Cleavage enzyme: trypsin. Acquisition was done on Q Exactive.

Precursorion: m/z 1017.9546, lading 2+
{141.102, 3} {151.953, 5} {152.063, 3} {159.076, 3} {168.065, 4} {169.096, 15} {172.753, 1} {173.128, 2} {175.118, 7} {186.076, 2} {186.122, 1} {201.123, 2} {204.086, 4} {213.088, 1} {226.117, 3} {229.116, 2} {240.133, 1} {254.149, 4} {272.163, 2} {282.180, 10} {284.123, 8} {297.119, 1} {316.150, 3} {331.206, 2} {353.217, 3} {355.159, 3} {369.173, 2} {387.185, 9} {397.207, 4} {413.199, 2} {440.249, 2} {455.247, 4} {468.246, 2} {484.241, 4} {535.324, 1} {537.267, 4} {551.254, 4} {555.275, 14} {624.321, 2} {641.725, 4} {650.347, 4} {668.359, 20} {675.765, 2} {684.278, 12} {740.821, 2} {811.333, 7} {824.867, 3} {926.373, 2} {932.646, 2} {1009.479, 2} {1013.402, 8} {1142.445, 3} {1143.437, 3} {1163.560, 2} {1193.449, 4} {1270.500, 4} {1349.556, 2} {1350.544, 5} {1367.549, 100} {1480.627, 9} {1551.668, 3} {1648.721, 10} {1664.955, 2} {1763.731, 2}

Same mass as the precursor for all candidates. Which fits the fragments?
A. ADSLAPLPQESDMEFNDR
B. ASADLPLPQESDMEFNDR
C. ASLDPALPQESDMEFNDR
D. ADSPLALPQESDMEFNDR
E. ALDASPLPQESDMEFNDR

Answer: C
Matched b and y ions stand at 16 for A, 14 for B, 21 for C, 15 for D and 13 for E.

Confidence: 0.99
What each peak is: 141.102 int. PA-CO, 159.076 b2+, 169.096 int. PA, 173.128 int. SL-CO, 175.118 y1+, 201.123 int. SL, 213.088 int. DP, 226.117 int. PQ, 229.116 int. LD, 254.149 b3-H2O+, 272.163 b3+, 282.180 int. PAL, 284.123 int. DPA, 316.150 int. SLD, 355.159 int. PQE, 369.173 b4-H2O+, 387.185 b4+, 397.207 int. LDPA, 413.199 int. SLDP, 468.246 int. LPQE, 484.241 b5+, 537.267 b6-H2O+, 551.254 y4+, 555.275 b6+, 650.347 b7-H2O+, 668.359 b7+, 675.765 y11-NH3++, 684.278 y11++, 740.821 y12++, 811.333 y6+, 824.867 y14++, 926.373 y7+, 1013.402 y8+, 1142.445 y9+, 1270.500 y10+, 1349.556 y11-H2O+, 1350.544 y11-NH3+, 1367.549 y11+, 1480.627 y12+, 1551.668 y13+, 1648.721 y14+, 1763.731 y15+